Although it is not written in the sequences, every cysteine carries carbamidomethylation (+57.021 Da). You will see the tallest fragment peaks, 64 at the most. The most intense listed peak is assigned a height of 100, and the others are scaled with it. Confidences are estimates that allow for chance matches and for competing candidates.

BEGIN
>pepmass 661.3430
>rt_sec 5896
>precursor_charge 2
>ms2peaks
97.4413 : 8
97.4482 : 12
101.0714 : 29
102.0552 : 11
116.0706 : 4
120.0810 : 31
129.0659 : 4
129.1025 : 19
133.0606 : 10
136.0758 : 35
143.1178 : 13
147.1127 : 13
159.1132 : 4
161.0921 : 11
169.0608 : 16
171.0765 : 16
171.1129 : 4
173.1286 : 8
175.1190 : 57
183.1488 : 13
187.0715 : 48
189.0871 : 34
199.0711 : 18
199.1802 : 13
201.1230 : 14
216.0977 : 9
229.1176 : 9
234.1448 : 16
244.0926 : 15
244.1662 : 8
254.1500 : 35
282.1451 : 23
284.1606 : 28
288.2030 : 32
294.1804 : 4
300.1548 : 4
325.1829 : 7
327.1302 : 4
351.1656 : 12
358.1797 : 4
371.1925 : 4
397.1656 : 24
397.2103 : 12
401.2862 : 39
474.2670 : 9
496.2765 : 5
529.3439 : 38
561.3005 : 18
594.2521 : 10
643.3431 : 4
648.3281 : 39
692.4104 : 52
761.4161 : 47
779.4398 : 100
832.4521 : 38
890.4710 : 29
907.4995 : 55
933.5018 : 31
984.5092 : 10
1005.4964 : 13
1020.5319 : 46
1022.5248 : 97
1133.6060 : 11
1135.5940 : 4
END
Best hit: EGIDQSYQLLR 0.99
Modified residues: none
Molecular formula: C57H92N16O20
Neutral mass: 1320.671 Da
Residues whose order the peaks leave open: E1-G2
Ion assignments: 175.1190 is y1; 288.2030 is y2; 401.2862 is y3; 529.3439 is y4; 692.4104 is y5; 779.4398 is y6; 907.4995 is y7; 1022.5248 is y8; 187.0715 is b2; 300.1548 is b3; 890.4710 is y7-NH3; 1005.4964 is y8-NH3; 169.0608 is b2-H2O; 282.1451 is b3-H2O; 102.0552 is a1; 143.1178 is int GI-CO; 171.1129 is int GI; 201.1230 is int ID-CO; 216.0977 is int QS; 229.1176 is int ID; 244.0926 is int DQ; 101.0714 is immonium Q; 136.0758 is immonium Y

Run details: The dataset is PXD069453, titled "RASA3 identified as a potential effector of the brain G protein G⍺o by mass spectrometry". Sample from Mus musculus. Experimental condition: material: whole brain lysate immunoprecipitate; treatment: control IgG IP; extract: gel plug in-gel tryptic digest. The protease here was trypsin. Mass spectrometer: Q Exactive Plus. Fragmentation method: HCD.